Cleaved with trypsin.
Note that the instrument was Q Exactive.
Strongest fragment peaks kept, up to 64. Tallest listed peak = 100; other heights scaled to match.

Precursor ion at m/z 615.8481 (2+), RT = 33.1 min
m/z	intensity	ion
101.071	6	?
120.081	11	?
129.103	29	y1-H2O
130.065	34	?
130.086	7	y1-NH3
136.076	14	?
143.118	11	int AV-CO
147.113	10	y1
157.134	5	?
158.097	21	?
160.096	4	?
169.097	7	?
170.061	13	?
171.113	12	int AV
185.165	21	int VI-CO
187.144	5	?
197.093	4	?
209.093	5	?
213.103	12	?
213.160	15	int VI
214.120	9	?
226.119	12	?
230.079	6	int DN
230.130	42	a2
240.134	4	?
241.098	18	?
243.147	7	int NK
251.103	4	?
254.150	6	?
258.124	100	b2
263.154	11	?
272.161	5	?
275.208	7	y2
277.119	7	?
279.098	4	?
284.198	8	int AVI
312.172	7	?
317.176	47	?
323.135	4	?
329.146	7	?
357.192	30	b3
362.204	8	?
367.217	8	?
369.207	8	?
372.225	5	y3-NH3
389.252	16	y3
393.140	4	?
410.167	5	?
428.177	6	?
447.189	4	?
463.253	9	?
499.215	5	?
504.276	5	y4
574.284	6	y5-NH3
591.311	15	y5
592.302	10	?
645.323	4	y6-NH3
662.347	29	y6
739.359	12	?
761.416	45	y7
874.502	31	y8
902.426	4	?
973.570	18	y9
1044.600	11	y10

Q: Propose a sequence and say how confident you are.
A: WAVIVASDNKK
Reliability: 0.99
Probable second peptide in the scan: VNDYFETSQK (2+), giving 214.120 is b2; 329.146 is b3; 362.204 is y3; 463.253 is y4; 739.359 is y6; 902.426 is y7